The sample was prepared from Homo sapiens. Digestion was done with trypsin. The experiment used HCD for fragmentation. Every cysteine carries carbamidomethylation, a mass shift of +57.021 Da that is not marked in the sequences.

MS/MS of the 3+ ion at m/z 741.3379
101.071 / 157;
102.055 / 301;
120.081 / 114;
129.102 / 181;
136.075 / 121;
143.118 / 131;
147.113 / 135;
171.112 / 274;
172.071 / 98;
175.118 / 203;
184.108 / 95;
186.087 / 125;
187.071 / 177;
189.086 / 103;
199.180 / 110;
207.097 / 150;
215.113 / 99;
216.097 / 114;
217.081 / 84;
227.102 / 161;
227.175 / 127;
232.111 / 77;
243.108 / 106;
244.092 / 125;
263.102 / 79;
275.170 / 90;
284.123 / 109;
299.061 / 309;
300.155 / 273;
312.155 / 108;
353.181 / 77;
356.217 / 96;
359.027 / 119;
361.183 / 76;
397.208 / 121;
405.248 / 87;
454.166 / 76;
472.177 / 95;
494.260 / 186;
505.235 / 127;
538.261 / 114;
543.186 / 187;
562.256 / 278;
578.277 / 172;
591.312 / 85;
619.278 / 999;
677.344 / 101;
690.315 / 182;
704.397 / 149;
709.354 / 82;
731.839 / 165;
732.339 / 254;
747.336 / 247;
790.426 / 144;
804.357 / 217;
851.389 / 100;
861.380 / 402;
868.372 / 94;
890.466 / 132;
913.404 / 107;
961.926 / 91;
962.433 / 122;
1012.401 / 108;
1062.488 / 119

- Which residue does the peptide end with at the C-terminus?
  Arginine (R).

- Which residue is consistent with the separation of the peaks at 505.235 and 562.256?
  The gap amounts to 57.021; the matching residue is glycine (G) at residue mass 57.021.

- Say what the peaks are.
  y1 +R	175.118
y3 +GE	361.183
y5 +GS	505.235
y6 +G	562.256
y7 +G	619.278
y8 +A	690.315
y9 +G	747.336
y10 +G	804.357
y11 +G	861.380
y23 2+	913.404
y24 2+ +P	961.926
b2 +LG	171.112
b3 +E	300.155
b4 +P	397.208
b5 +P	494.260
b6 +P	591.312
b7 +L	704.397
b9 +GE	890.466
y4-NH3 2+	216.097
a2	143.118
int. GGG	172.071
int. GGA	186.087
int. GE	187.071
int. EP	227.102
int. GGGA	243.108
int. GEG	244.092
int. GEP	284.123
int. PPPL	405.248
imm(E)	102.055
y24 2+ isotope	962.433

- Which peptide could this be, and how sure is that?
  LGEPPPLGEGGGGGGEGGGAGGGSGER 99%

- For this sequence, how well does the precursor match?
  The calculated m/z comes out at 741.3405, for an error of -3.5 ppm.

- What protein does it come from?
  Microtubule cross-linking factor 3 (MTCL3, Q5TF21), residues 157 to 183.

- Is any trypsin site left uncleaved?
  No site was missed.